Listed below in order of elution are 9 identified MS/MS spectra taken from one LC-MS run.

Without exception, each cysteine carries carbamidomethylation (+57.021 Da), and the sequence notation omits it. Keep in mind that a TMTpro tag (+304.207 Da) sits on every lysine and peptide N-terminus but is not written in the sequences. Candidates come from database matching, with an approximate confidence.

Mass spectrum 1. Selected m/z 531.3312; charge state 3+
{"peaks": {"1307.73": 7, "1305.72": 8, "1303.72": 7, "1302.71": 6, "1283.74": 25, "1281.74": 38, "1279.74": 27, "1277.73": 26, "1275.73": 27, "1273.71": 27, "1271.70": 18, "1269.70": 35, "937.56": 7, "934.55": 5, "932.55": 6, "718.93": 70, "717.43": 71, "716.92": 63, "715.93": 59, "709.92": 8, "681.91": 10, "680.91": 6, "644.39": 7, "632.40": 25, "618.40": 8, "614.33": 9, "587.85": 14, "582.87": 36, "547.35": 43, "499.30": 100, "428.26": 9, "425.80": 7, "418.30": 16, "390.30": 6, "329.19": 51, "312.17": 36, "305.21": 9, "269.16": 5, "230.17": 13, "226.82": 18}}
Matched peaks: y3 +PGR (329.19), y4 +V (428.26), y5 +A (499.30), y6 +D (614.33), y8^2 +KQ (587.85), b1 +I (418.30), b2^2 +K (425.80), b4^2 +QD (547.35), b5^2 +A (582.87), b6^2 +V (632.40), y3-NH3 (312.17), a1 (390.30), whole tag (305.21)
Peptide: IKQDAVPGR
Confidence: 99%
Close rivals: none
PTMs: only the fixed ones
Mass error: +0.9 ppm
Matched intensity: 37%
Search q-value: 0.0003
Source protein: Cytochrome c oxidase subunit 2 (ctaC, Q6MR15)

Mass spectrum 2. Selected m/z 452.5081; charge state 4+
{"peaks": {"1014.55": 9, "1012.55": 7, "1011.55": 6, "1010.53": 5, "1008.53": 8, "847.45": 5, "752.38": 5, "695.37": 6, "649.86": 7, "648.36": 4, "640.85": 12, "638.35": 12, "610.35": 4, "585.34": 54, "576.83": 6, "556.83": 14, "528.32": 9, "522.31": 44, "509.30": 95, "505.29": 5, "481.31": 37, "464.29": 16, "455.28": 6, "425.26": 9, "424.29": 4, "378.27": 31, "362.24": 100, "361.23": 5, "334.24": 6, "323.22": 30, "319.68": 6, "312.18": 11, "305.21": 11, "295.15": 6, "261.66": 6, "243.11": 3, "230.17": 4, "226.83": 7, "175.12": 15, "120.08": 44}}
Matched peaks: y1 +R (175.12), y7^2 (585.34), y8^2 +E (649.86), b1 +G (362.24), b2 +F (509.30), b3 +E (638.35), y7-NH3^2 (576.83), y8-H2O^2 (640.85), a1 (334.24), a2 (481.31), a3 (610.35), imm. F (120.08), whole tag (305.21)
Peptide: GFEAGKYRDR
Confidence: 90%
Close rivals: none
PTMs: only the fixed ones
Mass error: -0.0 ppm
Matched intensity: 60%
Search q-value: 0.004
Source protein: Bacterial surface antigen (D15) domain-containing protein (AZI87_01910, A0A162H494)

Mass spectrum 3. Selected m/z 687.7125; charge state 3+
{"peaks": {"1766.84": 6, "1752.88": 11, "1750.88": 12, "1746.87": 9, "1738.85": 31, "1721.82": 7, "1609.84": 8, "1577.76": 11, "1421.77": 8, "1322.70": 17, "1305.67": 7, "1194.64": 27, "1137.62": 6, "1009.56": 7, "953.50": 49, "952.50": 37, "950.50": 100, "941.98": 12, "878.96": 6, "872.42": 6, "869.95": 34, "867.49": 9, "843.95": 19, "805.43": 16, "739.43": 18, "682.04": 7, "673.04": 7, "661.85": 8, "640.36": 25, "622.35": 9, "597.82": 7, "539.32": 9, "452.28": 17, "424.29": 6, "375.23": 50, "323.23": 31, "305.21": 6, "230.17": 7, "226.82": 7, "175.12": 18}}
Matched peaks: y6 (1421.77), y8 +ST (1609.84), y8^2 (805.43), b1 +F (452.28), b2 +S (539.32), b3 +T (640.36), b3-H2O (622.35), a1 (424.29), prec-NH3^3 (682.04), whole tag (305.21)
Peptide: FSTM(ox)KDM(ox)EK
Confidence: 90%
Close rivals: none
PTMs: oxidation on M4 and oxidation on M7
Mass error: +2.6 ppm
Matched intensity: 16%
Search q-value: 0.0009
Source protein: Peptidase M15A C-terminal domain-containing protein (AZI86_17795, A0A150WEV6)

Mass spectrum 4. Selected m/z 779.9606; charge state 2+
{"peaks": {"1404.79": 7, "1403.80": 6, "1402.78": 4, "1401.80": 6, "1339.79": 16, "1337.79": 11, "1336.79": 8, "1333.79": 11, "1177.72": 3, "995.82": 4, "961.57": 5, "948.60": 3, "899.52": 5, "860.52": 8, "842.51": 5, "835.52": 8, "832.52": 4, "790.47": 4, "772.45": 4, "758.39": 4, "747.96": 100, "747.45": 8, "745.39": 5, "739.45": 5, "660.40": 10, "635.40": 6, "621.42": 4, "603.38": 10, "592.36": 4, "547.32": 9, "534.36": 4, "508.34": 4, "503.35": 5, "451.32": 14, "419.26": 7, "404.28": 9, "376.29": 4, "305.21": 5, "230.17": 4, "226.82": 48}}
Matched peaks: y1 +K (451.32), y5 (899.52), b1 +N (419.26), b2 +Q (547.32), b3 +I (660.40), b5 +SL (860.52), b6 +T (961.57), y2-CH4SO (534.36), y3-CH4SO (635.40), y5-CH4SO (835.52), b5-H2O (842.51), a5 (832.52), prec-CH4SO^2 (747.96), whole tag (305.21)
Peptide: NQISLTM(ox)K
Confidence: 99%
Close rivals: none
PTMs: oxidation on M7
Mass error: +1.3 ppm
Matched intensity: 49%
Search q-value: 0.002
Source protein: S1 motif domain-containing protein (Bd0954, Q6MPA5)

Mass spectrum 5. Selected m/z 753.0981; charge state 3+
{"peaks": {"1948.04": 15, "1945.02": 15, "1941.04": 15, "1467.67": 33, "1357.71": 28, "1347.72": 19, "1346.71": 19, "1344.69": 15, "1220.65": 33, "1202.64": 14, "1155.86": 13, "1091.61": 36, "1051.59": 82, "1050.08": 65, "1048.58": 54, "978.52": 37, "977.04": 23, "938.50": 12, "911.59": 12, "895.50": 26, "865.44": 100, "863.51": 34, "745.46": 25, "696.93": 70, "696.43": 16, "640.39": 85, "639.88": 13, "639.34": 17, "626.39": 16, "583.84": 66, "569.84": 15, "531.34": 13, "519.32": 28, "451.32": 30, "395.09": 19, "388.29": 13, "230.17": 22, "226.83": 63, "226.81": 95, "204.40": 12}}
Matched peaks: y5 (639.34), y7 +PE (865.44), y8 +I (978.52), y9 +I (1091.61), y10 +E (1220.65), y11 +H (1357.71), y12^2 +K (895.50), b3^2 +YKH (519.32), b4^2 +E (583.84), b5^2 +I (640.39), b6^2 +I (696.93), b7^2 +P (745.46), y10-H2O (1202.64)
Peptide: YKHEIIPEVTYTR
Confidence: 99%
Close rivals: none
PTMs: only the fixed ones
Mass error: -1.7 ppm
Matched intensity: 43%
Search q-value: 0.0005
Source protein: Organic solvent tolerance protein (ostA, Q6MLA3)

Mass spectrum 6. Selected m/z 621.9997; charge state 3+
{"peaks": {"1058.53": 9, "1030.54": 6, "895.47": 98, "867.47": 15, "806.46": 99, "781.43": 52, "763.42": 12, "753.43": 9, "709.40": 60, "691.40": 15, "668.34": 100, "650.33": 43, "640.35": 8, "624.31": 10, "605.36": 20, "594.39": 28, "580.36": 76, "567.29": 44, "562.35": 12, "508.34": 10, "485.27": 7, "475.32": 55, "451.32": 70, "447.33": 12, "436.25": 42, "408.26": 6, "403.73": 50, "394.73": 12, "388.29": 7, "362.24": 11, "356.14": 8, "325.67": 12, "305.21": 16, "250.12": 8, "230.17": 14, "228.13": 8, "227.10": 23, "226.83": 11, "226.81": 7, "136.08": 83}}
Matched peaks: y1 +K (451.32), y2 +E (580.36), y3 +E (709.40), y4 +P (806.46), y4^2 (403.73), y5^2 +Y (485.27), b1 +M (436.25), b2 +M (567.29), b3 +T (668.34), b4 +L (781.43), b5 +N (895.47), b6 +Y (1058.53), y2-H2O (562.35), y3-H2O (691.40), y4-H2O^2 (394.73), b3-H2O (650.33), b4-H2O (763.42), a1 (408.26), a3 (640.35), a4 (753.43), a5 (867.47), a6 (1030.54), int. PE (227.10), int. LN (228.13), int. PEE (356.14), imm. Y (136.08), whole tag (305.21)
Peptide: MMTLNYPEEK
Confidence: 99%
Close rivals: none
PTMs: only the fixed ones
Mass error: +0.3 ppm
Matched intensity: 83%
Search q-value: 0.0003
Source protein: NADH-quinone oxidoreductase subunit I (nuoI, Q6MIR9)

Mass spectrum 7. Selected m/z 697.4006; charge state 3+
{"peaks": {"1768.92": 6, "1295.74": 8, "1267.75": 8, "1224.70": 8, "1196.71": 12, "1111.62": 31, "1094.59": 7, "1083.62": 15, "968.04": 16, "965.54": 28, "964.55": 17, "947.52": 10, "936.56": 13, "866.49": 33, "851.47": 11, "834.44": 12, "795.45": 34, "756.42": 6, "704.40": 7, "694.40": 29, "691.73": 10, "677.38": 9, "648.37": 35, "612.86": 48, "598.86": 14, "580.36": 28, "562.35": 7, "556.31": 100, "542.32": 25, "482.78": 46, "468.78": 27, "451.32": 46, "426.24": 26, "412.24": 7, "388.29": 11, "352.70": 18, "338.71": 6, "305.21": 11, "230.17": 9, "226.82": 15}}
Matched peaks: y1 +K (451.32), y2 +E (580.36), y3 +N (694.40), y4 +T (795.45), y5 +A (866.49), b3 +RNE (704.40), b3^2 (352.70), b4 +F (851.47), b4^2 (426.24), b5 +I (964.55), b5^2 (482.78), b6 +F (1111.62), b6^2 (556.31), b7 +I (1224.70), b7^2 (612.86), b8 +A (1295.74), b8^2 (648.37), y2-H2O (562.35), y3-NH3 (677.38), b4-NH3 (834.44), b5-NH3 (947.52), b6-NH3 (1094.59), a5 (936.56), a6 (1083.62), a7 (1196.71), a8 (1267.75), prec-NH3^3 (691.73), whole tag (305.21)
Peptide: RNEFIFIATNEK
Confidence: 99%
Close rivals: none
PTMs: only the fixed ones
Mass error: -0.8 ppm
Matched intensity: 79%
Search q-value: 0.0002
Source protein: Prepilin-type N-terminal cleavage/methylation domain-containing protein (Bd2724, Q6MJP6)

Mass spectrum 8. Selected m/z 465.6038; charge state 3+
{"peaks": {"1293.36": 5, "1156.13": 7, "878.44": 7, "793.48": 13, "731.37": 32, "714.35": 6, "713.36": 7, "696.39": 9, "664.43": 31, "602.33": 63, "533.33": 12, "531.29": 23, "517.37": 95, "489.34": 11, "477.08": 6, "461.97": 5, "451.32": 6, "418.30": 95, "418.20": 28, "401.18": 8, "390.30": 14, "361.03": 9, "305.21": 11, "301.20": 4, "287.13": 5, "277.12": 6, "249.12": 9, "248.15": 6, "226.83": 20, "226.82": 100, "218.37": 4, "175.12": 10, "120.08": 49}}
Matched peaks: y1 +R (175.12), y3 +NE (418.20), y4 +L (531.29), y5 +A (602.33), y6 +E (731.37), y7 +F (878.44), b1 +L (418.30), b2 +V (517.37), b3 +F (664.43), b4 +E (793.48), y2-NH3 (287.13), y3-NH3 (401.18), y6-H2O (713.36), y6-NH3 (714.35), a1 (390.30), int. FE-CO (249.12), int. FE (277.12), imm. F (120.08), whole tag (305.21)
Peptide: LVFEALNER
Confidence: 99%
Close rivals: none
PTMs: only the fixed ones
Mass error: +0.4 ppm
Matched intensity: 72%
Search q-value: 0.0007
Source protein: Glycerol-3-phosphate dehydrogenase (glpD, Q6MR87)

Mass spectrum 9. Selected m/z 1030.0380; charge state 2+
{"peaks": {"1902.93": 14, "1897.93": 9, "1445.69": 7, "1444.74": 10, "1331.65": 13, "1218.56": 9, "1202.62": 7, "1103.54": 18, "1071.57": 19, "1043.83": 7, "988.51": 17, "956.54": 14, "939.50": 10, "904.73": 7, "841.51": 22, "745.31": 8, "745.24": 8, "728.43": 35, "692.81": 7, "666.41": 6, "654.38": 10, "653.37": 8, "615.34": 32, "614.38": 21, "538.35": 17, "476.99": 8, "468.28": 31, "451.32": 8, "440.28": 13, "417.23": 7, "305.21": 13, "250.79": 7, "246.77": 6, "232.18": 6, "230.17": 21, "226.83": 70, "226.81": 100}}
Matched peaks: y2 +KY (614.38), y5 +MNE (988.51), y6 +D (1103.54), y7 +D (1218.56), y8 +L (1331.65), y9 +L (1444.74), b1 +Y (468.28), b2 +F (615.34), b3 +L (728.43), b4 +L (841.51), b5 +D (956.54), b6 +D (1071.57), b7 +M (1202.62), b9 +NE (1445.69), b10^2 +K (939.50), a1 (440.28), whole tag (305.21)
Peptide: YFLLDDMNEKY
Confidence: 99%
Close rivals: none
PTMs: only the fixed ones
Mass error: -0.7 ppm
Matched intensity: 47%
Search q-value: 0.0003
Source protein: HD-hydrolase domain containing protein (Bd3117, Q6MIN6)

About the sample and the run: The sample is from Bdellovibrio bacteriovorus HD100. Sample conditions: strain: HD100 and K-12 MG1655; material: cell pellet; genotype: wild type; medium: Ca/HEPES buffer. Digested with trypsin. The data come from Orbitrap Fusion Lumos.